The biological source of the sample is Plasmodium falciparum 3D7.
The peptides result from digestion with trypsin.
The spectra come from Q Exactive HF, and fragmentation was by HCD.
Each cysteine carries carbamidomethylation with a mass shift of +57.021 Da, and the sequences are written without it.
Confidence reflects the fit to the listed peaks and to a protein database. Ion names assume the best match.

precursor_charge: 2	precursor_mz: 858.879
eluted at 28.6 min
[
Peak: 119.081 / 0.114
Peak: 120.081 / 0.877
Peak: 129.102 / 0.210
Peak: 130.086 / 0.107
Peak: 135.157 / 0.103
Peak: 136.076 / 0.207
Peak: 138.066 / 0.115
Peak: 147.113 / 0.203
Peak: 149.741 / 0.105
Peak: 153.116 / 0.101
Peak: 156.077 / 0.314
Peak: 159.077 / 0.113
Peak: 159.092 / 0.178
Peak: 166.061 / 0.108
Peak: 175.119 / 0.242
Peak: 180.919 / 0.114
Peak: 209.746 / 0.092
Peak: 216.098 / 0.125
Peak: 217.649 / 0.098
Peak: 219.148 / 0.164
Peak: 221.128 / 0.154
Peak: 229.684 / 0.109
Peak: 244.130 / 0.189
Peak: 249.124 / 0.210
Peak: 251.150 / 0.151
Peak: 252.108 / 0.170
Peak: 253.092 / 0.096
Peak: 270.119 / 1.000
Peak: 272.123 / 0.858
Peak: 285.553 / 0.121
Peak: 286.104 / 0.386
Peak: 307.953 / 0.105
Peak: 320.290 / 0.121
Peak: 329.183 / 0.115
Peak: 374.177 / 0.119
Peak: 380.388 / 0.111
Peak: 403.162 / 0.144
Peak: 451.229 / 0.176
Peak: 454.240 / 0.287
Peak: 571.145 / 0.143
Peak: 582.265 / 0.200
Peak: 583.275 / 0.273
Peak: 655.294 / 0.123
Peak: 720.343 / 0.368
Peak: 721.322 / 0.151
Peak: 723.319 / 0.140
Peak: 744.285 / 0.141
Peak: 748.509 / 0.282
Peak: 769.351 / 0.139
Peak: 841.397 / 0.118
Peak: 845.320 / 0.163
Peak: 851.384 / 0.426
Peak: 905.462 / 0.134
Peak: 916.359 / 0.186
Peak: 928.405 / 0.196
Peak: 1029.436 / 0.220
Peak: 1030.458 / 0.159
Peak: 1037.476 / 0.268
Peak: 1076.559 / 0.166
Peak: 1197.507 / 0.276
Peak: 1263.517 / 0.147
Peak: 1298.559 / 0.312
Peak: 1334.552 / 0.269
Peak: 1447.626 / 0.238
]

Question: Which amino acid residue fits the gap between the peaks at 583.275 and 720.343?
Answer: The distance between the peaks is 137.068, which fits the residue mass of histidine (H), 137.059.

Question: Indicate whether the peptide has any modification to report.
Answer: No modification to report.

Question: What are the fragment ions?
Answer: 270.119 y(2) +HN; 454.240 y(4) +AL; 583.275 y(5) +E; 720.343 y(6) +H; 851.384 y(7) +M; 1037.476 y(9) +SV; 1197.507 y(10) +C; 1298.559 y(11) +T; 723.319 y(12)^2 +F; 272.123 b(3) +GDV; 1263.517 b(11); 1334.552 b(12) +A; 1447.626 b(13) +L; 252.108 y(2)-H2O; 253.092 y(2)-NH3; 244.130 a(3); 221.128 internal FT-CO; 249.124 internal FT; 251.150 internal LH; 451.229 internal HEAL; 120.081 imm F

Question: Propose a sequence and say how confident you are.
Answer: GDVFTCSVMHEALHN
Confidence in the match: 0.99

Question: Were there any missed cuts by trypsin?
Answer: The peptide contains none.